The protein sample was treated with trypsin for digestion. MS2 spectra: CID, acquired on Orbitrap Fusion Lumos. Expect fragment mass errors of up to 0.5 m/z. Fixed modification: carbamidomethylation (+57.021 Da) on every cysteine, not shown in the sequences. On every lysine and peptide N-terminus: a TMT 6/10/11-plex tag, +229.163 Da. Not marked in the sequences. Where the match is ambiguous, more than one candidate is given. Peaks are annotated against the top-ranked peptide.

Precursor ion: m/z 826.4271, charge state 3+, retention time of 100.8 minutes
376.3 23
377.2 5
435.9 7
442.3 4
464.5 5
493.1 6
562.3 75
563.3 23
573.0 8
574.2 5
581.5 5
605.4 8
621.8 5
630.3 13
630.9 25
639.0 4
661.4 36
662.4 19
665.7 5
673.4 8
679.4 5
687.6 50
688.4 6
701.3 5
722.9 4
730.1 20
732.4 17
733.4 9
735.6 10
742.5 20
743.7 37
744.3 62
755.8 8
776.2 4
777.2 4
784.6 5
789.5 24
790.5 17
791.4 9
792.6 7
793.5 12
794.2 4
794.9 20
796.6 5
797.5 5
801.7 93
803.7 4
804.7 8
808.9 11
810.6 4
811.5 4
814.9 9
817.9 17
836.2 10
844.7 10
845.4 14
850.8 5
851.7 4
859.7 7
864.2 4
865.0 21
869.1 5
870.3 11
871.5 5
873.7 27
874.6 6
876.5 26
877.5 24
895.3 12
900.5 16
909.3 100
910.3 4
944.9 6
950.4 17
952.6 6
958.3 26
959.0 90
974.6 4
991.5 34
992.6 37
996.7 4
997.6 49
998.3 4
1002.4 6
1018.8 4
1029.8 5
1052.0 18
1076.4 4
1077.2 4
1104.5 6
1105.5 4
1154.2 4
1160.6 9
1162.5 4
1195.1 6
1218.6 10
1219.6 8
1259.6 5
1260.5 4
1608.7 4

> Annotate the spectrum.
376.3,y1
562.3,y2
661.4,y3
732.4,y4
789.5,y5
876.5,y6
991.5,y7
1104.5,y8
1218.6,y9
804.7,y13²⁺
442.3,b2
605.4,b3
742.5,b4
435.9,b5²⁺
1259.6,b9
630.3,b9²⁺
687.6,b10²⁺
744.3,b11²⁺
801.7,b12²⁺
844.7,b13²⁺
873.7,b14²⁺
909.3,b15²⁺
958.3,b16²⁺
1052.0,b17²⁺
974.6,y7-NH3
377.2,y1 13C
563.3,y2 13C
662.4,y3 13C
733.4,y4 13C
1105.5,y8 13C
1219.6,y9 13C
1260.5,b9 13C

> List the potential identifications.
LVYHQGGCDNIDSGAVWK (prob. 99%)

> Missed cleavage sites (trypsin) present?
None.

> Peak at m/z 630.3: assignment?
Peak at m/z 630.3, assigned b9²⁺: the first 9 residues (LVYHQGGCD), charge 2+.

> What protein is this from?
AT-rich interactive domain-containing protein 4A (ARID4A, P29374), residues 349 to 366.